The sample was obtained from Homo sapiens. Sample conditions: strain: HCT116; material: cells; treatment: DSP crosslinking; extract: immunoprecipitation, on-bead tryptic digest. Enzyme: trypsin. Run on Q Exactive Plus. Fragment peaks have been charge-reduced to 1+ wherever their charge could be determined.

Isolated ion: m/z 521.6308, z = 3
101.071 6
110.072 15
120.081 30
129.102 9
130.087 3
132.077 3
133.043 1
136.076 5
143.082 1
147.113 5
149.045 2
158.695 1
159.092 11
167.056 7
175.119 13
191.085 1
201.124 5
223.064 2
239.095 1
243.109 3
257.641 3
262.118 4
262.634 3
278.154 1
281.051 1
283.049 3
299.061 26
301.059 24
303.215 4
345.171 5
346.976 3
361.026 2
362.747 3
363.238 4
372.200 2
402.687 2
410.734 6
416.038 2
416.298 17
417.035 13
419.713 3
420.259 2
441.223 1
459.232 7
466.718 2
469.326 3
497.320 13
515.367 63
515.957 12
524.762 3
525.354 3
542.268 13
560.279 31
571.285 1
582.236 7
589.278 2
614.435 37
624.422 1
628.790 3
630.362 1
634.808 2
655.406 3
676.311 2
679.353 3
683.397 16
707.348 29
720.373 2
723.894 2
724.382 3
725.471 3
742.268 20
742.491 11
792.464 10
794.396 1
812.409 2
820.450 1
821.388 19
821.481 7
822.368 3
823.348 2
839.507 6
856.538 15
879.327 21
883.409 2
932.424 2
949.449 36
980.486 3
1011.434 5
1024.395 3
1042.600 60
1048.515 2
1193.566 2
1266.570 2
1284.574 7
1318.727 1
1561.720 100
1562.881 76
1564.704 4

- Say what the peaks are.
  175.119  y1
303.215  y2
416.298  y3
515.367  y4
614.435  y5
742.491  y6
856.538  y7
372.200  b3
459.232  b4
560.279  b5
707.348  b6
821.388  b7
949.449  b8
1048.515  b9
524.762  b9^2
725.471  y6-NH3
363.238  y6-NH3^2
839.507  y7-NH3
420.259  y7-NH3^2
441.223  b4-H2O
542.268  b5-H2O
345.171  b6-H2O^2
402.687  b7-NH3^2
932.424  b8-NH3
466.718  b8-NH3^2
679.353  a6
515.957  precursor-NH3^3
1562.881  precursor
101.071  Imm-Q
120.081  Imm-F

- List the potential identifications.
  1. RTNSTFNQVVLKR (99%)